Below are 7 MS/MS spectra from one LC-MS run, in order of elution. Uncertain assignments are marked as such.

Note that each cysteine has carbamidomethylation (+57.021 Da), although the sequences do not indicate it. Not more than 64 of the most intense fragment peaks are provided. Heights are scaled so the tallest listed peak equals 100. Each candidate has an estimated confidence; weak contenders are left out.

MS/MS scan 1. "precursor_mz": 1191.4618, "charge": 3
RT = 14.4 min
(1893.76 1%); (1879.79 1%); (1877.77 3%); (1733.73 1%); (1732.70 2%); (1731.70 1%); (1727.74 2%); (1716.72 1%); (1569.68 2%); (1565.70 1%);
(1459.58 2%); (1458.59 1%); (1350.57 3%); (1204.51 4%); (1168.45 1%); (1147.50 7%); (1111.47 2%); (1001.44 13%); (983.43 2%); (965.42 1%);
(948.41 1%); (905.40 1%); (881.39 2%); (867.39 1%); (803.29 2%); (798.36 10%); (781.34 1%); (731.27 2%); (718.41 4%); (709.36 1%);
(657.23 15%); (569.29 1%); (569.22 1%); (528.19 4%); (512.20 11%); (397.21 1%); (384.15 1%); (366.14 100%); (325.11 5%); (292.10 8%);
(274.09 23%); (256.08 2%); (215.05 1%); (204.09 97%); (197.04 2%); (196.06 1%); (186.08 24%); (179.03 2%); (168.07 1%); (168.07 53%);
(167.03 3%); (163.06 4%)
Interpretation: NDTASYK carrying about 2774 Da of N-glycan of unsettled composition
Match probability: 90%
Peak annotations:
m/z 366.14: HexHexNAc
m/z 204.09: HexNAc
m/z 168.07: HexNAc-2H2O
m/z 186.08: HexNAc-H2O
m/z 274.09: NeuAc-H2O
m/z 657.23: HexHexNAcNeuAc
m/z 1001.44: Y1
m/z 512.20: HexHexNAcFuc
m/z 798.36: Y0
m/z 292.10: NeuAc
m/z 1147.50: Y1+Fuc
m/z 528.19: Hex2HexNAc
m/z 1204.51: Y2
m/z 1350.57: Y2+Fuc
m/z 569.29: y5
m/z 397.21: y3
m/z 384.15: b4-H2O

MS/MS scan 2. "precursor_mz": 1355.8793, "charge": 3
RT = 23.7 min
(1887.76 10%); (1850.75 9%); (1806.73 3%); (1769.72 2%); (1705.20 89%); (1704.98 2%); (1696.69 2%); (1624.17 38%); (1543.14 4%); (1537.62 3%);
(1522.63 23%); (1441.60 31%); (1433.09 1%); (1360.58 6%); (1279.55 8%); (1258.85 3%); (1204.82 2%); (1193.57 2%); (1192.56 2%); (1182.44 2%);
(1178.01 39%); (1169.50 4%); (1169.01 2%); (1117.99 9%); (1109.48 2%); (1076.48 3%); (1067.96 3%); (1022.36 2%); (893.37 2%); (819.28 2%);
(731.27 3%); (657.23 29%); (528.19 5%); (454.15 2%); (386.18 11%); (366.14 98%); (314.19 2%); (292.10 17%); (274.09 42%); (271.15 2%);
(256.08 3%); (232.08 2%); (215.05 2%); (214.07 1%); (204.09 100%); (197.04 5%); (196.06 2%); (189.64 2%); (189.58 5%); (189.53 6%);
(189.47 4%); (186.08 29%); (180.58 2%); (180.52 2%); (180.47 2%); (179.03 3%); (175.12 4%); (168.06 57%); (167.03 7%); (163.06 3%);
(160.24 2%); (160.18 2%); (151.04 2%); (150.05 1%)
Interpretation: RNDAGSYECEIQNPASAN[+1913.6770]R
Match probability: 90%
PTMs: an N-glycan of composition HexNAc4Hex5NeuAc1 on N18; Elemental formula: C158H253N35O87S; Monoisotopic mass: 4064.6170 Da; Mass error: -0.2 ppm; Explained intensity: 66%; Bonds covered: 6 of 18
Peak annotations:
m/z 204.09: HexNAc
m/z 366.14: HexHexNAc
m/z 168.06: HexNAc-2H2O
m/z 274.09: NeuAc-H2O
m/z 1178.01: Y1(2+)
m/z 1441.60: Y4(2+)
m/z 186.08: HexNAc-H2O
m/z 657.23: HexHexNAcNeuAc
m/z 1522.63: Y5(2+)
m/z 292.10: NeuAc
m/z 386.18: b3
m/z 1279.55: Y2(2+)
m/z 1360.58: Y3(2+)
m/z 528.19: Hex2HexNAc
m/z 175.12: y1
m/z 1076.48: Y0(2+)
m/z 1537.62: b13
m/z 271.15: b2
m/z 1182.44: b10
m/z 893.37: b8

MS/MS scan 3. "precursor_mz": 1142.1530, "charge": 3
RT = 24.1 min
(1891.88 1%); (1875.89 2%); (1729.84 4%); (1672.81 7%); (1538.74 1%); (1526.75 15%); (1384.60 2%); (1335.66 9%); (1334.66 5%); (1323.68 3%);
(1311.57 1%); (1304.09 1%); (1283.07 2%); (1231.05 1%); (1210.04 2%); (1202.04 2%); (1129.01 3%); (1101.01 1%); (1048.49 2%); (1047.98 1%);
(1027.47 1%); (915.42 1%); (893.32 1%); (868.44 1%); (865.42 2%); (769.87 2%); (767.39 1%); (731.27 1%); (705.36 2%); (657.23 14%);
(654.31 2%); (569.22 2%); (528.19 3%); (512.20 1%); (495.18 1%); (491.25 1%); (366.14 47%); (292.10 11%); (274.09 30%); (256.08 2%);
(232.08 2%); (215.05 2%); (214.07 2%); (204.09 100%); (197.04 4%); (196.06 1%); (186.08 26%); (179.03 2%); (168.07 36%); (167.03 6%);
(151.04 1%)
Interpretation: IVN[+2100.7615]ETLYENTK
Match probability: 90%
PTMs: an N-glycan of composition HexNAc5Hex4Fuc1NeuAc1 on N3; Elemental formula: C139H226N20O78; Monoisotopic mass: 3423.4333 Da; Mass error: +1.1 ppm; Explained intensity: 82%; Bonds covered: 4 of 10
Peak annotations:
m/z 204.09: HexNAc
m/z 366.14: HexHexNAc
m/z 168.07: HexNAc-2H2O
m/z 274.09: NeuAc-H2O
m/z 186.08: HexNAc-H2O
m/z 1526.75: Y1
m/z 657.23: HexHexNAcNeuAc
m/z 292.10: NeuAc
m/z 1672.81: Y1+Fuc
m/z 1729.84: Y2
m/z 528.19: Hex2HexNAc
m/z 1323.68: Y0
m/z 654.31: y5
m/z 1875.89: Y2+Fuc
m/z 865.42: Y2(2+)
m/z 1891.88: Y3
m/z 1027.47: Y4(2+)
m/z 767.39: y6
m/z 512.20: HexHexNAcFuc
m/z 491.25: y4
m/z 868.44: y7

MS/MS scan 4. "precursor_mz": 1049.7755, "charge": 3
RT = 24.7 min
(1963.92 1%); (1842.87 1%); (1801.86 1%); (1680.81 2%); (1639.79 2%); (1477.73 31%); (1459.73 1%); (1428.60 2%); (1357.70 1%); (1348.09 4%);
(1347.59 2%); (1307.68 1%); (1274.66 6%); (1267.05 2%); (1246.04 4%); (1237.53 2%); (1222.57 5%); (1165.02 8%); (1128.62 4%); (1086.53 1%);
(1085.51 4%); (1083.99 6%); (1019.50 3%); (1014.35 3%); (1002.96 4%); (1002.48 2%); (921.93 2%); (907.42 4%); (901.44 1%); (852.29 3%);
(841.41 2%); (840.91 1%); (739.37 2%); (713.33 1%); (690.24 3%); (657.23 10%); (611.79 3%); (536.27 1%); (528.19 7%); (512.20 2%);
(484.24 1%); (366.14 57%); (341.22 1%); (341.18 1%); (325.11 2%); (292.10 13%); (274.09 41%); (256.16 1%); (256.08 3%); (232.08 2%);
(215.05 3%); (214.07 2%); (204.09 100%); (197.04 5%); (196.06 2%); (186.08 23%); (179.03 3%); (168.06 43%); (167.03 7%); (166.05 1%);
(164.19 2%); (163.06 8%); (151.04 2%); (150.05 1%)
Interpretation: unidentified

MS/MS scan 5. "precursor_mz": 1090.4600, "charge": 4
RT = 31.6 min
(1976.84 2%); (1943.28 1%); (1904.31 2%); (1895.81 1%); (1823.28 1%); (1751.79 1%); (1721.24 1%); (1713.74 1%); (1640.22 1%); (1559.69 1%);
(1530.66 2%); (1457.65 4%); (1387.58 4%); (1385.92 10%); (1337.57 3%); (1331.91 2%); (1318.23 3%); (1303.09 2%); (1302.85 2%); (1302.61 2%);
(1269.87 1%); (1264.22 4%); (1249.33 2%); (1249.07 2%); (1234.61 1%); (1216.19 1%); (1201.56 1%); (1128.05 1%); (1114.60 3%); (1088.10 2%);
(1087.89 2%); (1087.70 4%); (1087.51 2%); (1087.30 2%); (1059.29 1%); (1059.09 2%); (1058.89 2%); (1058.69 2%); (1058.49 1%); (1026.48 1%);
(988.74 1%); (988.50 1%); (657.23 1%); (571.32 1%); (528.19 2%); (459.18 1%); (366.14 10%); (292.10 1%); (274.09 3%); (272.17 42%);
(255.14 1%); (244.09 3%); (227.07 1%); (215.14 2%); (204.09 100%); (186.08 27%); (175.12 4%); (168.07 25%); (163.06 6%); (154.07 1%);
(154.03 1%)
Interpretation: HNNDTQHIWESDSNEFSVIADPR with an N-glycan of about 1648 Da, composition not settled
Match probability: 90%
Peak annotations:
m/z 204.09: HexNAc
m/z 272.17: y2
m/z 186.08: HexNAc-H2O
m/z 168.07: HexNAc-2H2O
m/z 366.14: HexHexNAc
m/z 175.12: y1
m/z 1457.65: Y1(2+)
m/z 244.09: NE internal
m/z 528.19: Hex2HexNAc
m/z 255.14: y2-NH3
m/z 1234.61: y11
m/z 571.32: y5
m/z 1640.22: Y3(2+)
m/z 459.18: NDTQ internal
m/z 1751.79: y15
m/z 1721.24: Y4(2+)

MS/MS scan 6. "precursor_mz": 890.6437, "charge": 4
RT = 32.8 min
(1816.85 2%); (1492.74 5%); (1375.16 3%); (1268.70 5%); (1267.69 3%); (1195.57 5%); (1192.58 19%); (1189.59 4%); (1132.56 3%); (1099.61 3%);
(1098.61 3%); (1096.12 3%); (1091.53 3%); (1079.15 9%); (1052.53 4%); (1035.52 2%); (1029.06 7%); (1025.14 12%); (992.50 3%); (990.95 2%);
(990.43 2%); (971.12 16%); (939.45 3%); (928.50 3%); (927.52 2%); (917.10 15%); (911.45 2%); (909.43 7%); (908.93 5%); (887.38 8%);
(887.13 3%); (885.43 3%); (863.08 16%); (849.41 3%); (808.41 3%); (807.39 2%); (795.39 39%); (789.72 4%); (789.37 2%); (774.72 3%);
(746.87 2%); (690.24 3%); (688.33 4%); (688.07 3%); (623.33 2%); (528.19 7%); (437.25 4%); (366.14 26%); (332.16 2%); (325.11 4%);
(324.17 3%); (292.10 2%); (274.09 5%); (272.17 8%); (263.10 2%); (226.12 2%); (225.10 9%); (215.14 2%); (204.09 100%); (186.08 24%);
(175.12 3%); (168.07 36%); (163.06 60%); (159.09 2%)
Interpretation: HSVLWNAMIHPLCNM[+15.9949]TLK plus an N-glycan near 1378 Da; its composition is open
Match probability: 90%
Peak annotations:
m/z 204.09: HexNAc
m/z 795.39: Y1(3+)
m/z 168.07: HexNAc-2H2O
m/z 366.14: HexHexNAc
m/z 186.08: HexNAc-H2O
m/z 1192.58: Y1(2+)
m/z 863.08: Y2(3+)
m/z 971.12: Y4(3+)
m/z 917.10: Y3(3+)
m/z 1025.14: Y5(3+)
m/z 225.10: b2
m/z 528.19: Hex2HexNAc
m/z 1052.53: b9
m/z 1189.59: b10
m/z 688.33: Y3(4+) M+1
m/z 437.25: b4
m/z 324.17: b3
m/z 808.41: b7
m/z 939.45: b8
m/z 992.50: y8
m/z 688.07: Y3(4+)
m/z 1375.16: Y3(2+)
m/z 215.14: TL internal
m/z 159.09: imm. W
m/z 911.45: a8
m/z 623.33: b5

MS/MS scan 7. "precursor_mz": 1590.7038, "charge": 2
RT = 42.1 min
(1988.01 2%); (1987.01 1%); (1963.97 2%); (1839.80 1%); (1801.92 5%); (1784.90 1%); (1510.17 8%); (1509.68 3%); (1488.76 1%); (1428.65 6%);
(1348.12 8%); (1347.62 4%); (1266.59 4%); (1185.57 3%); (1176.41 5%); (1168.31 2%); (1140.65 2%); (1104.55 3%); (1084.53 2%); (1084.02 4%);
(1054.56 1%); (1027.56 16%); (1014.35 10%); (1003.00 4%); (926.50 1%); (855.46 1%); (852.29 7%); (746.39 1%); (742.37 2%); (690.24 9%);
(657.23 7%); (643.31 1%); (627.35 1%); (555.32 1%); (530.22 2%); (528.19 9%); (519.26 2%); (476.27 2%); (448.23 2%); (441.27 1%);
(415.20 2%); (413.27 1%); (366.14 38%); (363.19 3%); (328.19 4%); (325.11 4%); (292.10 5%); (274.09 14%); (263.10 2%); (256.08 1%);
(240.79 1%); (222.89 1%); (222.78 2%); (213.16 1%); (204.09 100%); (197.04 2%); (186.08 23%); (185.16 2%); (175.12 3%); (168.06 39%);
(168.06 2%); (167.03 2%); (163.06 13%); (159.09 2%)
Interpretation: VIDLWDLAQSANLTDK with an N-glycan of about 1378 Da, composition not settled
Match probability: 90%
Peak annotations:
m/z 204.09: HexNAc
m/z 168.06: HexNAc-2H2O
m/z 366.14: HexHexNAc
m/z 186.08: HexNAc-H2O
m/z 528.19: Hex2HexNAc
m/z 1348.12: Y5(2+) M+1
m/z 1801.92: Y0
m/z 1347.62: Y5(2+)
m/z 328.19: b3
m/z 1266.59: Y4(2+)
m/z 1003.00: Y1(2+)
m/z 1185.57: Y3(2+)
m/z 1104.55: Y2(2+)
m/z 363.19: y3
m/z 742.37: b6
m/z 476.27: y4
m/z 415.20: DLW internal
m/z 159.09: imm. W
m/z 185.16: a2
m/z 530.22: DLWD internal
m/z 627.35: b5
m/z 413.27: a4
m/z 213.16: b2
m/z 441.27: b4
m/z 1054.56: b9
m/z 926.50: b8
m/z 855.46: b7

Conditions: The digestion used trypsin. MS/MS fragmentation: HCD.